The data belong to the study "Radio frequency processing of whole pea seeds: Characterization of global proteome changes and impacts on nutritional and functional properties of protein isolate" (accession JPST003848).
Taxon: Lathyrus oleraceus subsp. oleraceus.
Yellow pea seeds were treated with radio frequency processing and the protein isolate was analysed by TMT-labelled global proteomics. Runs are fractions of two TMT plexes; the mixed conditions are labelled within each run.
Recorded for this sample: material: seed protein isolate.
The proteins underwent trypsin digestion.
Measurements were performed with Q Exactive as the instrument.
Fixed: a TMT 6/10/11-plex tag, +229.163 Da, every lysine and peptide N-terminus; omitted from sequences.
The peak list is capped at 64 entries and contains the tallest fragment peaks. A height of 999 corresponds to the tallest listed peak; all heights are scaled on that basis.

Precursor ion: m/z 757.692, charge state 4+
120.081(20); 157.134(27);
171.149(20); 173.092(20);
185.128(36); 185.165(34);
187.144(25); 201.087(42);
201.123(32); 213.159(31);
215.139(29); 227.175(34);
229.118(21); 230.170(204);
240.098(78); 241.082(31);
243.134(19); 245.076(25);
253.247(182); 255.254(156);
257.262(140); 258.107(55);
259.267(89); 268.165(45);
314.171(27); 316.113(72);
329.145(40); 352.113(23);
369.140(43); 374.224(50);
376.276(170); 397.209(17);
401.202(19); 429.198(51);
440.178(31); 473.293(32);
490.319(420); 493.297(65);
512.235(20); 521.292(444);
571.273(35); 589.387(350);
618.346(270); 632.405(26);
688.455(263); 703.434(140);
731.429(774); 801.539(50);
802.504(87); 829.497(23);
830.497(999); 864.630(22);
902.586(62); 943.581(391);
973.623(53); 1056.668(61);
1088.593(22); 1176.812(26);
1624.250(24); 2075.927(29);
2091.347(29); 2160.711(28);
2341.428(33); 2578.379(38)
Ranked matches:
1) SGFPIVIIAEDIEQEALATLVVNK 99%
Mods: only the fixed ones
Calculated monoisotopic mass: 3026.7309 Da
Intensity explained: 83%
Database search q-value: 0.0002
Organism: Pisum sativum
Precursor neutral mass: 3026.739 Da
Explained peaks:
120.081(20) imm. F; 157.134(27) internal IA-28;
171.149(20) unknown; 173.092(20) internal AT;
185.128(36) internal IA; 185.165(34) internal IV-28;
187.144(25) internal TL-28; 201.087(42) internal AE;
201.123(32) internal DI-28; 213.159(31) internal IV;
215.139(29) internal TL; 227.175(34) internal II;
229.118(21) internal DI; 230.170(204) tag ion;
240.098(78) internal EQ-18; 241.082(31) unknown;
243.134(19) internal IE; 245.076(25) internal ED;
253.247(182) unknown; 255.254(156) unknown;
257.262(140) unknown; 258.107(55) internal EQ;
259.267(89) unknown; 268.165(45) unknown;
314.171(27) internal IAE; 316.113(72) internal AED;
329.145(40) internal QEA; 352.113(23) unknown;
369.140(43) unknown; 374.224(50) b2;
376.276(170) y1; 397.209(17) unknown;
401.202(19) unknown; 429.198(51) internal IAED;
440.178(31) unknown; 473.293(32) y2-17;
490.319(420) y2; 493.297(65) a3;
512.235(20) unknown; 521.292(444) b3;
571.273(35) unknown; 589.387(350) y3;
618.346(270) b4; 632.405(26) unknown;
688.455(263) y4; 703.434(140) a5;
731.429(774) b5; 801.539(50) y5;
802.504(87) a6; 829.497(23) unknown;
830.497(999) b6; 864.630(22) unknown;
902.586(62) y6; 943.581(391) b7;
973.623(53) y7; 1056.668(61) b8;
1088.593(22) unknown; 1176.812(26) unknown;
1624.250(24) unknown; 2075.927(29) unknown;
2091.347(29) unknown; 2160.711(28) unknown;
2341.428(33) unknown; 2578.379(38) unknown